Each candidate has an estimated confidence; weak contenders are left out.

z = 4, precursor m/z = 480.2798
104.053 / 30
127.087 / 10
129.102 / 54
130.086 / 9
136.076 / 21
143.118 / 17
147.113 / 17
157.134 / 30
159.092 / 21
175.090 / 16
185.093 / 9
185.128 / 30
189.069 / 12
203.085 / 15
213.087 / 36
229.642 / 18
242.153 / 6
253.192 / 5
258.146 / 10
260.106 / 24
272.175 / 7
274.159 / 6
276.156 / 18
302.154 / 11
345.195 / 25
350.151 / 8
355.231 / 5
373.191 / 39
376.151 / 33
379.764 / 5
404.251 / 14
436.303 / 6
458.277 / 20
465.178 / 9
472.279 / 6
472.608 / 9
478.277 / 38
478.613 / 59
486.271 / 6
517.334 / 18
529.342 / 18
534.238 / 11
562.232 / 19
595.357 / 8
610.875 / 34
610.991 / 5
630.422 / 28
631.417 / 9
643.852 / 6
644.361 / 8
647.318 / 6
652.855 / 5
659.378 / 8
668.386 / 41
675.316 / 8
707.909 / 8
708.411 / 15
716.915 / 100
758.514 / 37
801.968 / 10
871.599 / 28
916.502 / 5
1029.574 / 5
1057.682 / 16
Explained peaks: 147.113 y1; 276.156 y2; 404.251 y3; 517.334 y4; 630.422 y5; 758.514 y6; 379.764 y6^2; 871.599 y7; 436.303 y7^2; 1057.682 y8; 529.342 y8^2; 610.875 y9^2; 668.386 y10^2; 716.915 y11^2; 478.277 y11^3; 801.968 y13^2; 185.128 b2; 373.191 b4; 486.271 b5; 129.102 y1-H2O; 130.086 y1-NH3; 258.146 y2-H2O; 659.378 y10-H2O^2; 707.909 y11-H2O^2; 157.134 a2; 345.195 a4; 458.277 a5; 175.090 internal AM-CO; 185.093 internal PD-CO; 189.069 internal MG; 203.085 internal AM; 213.087 internal PD; 260.106 internal AMG; 302.154 internal MGI; 350.151 internal YW; 376.151 internal PDY; 465.178 internal DYW; 562.232 internal PDYW; 675.316 internal PDYWI; 104.053 M immonium; 136.076 Y immonium; 159.092 W immonium; 478.613 y11^3 M+1
Top hit: LAMGIPDYWIKLLKEK (prob. 0.99)
Mass error: +5.4 ppm | Backbone bonds with an ion: 14 of 15 | Protein: 1,4-alpha-glucan branching enzyme (Amuc_1751, B2UML3) | Position in protein: 409-424 | Measured neutral mass: 1917.090 Da

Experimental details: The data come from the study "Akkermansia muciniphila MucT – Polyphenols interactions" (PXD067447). The sample material stems from Akkermansia muciniphila ATCC BAA-835. Conditions of this sample: strain: MucT (ATCC BAA-835); material: cells; medium: basal medium; treatment: vehicle control; time: 12 h. Proteins were digested with trypsin. Fragmentation was carried out by HCD, with Orbitrap Exploris 480 as the instrument.